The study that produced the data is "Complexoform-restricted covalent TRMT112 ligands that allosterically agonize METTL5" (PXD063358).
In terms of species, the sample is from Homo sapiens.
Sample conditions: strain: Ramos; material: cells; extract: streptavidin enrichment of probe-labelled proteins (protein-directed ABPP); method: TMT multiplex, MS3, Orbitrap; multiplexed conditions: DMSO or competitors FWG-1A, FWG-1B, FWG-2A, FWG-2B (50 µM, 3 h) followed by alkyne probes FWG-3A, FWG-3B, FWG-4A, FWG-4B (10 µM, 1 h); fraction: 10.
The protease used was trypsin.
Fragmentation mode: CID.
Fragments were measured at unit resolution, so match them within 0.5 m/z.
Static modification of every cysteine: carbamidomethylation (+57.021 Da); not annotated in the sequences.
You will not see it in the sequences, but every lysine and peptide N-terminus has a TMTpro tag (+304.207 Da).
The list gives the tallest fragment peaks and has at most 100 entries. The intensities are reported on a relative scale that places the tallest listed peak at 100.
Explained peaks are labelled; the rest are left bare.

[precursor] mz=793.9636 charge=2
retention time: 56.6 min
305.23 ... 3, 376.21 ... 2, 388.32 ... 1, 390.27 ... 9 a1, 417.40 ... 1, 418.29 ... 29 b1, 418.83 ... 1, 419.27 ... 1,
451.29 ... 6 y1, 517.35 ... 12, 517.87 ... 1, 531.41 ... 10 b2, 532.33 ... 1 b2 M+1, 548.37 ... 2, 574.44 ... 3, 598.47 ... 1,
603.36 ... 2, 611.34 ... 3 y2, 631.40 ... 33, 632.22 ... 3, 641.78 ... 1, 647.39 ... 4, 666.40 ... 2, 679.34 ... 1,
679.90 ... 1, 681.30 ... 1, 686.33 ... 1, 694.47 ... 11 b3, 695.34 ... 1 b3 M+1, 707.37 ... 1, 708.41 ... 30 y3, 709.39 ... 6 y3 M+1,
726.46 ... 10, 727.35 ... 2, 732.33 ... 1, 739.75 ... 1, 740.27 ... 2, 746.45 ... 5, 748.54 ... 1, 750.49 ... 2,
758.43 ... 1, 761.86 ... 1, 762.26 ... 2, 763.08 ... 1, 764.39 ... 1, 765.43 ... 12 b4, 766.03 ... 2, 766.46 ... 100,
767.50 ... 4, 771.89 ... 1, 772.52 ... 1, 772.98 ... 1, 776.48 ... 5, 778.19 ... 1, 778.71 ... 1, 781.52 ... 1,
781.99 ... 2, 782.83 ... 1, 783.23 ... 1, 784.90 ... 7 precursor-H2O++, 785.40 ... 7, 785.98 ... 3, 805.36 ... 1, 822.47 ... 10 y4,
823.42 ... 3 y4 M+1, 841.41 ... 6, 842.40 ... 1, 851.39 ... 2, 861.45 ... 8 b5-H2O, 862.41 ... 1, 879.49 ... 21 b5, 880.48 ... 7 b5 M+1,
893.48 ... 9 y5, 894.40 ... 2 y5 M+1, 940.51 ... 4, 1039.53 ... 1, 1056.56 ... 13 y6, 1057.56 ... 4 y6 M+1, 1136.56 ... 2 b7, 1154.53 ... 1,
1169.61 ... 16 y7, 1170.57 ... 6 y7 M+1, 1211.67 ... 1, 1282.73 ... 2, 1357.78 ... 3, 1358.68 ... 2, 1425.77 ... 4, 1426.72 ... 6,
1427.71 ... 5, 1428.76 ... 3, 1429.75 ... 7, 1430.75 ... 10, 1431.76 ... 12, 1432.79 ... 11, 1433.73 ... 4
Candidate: IIYANPCK
ID confidence: 99%
Calculated monoisotopic mass: 1585.9147 Da; Precursor mass error: -1.3 ppm; Explained intensity: 40%; Bonds covered: 7 of 7; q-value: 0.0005; Observed mass: 1585.913 Da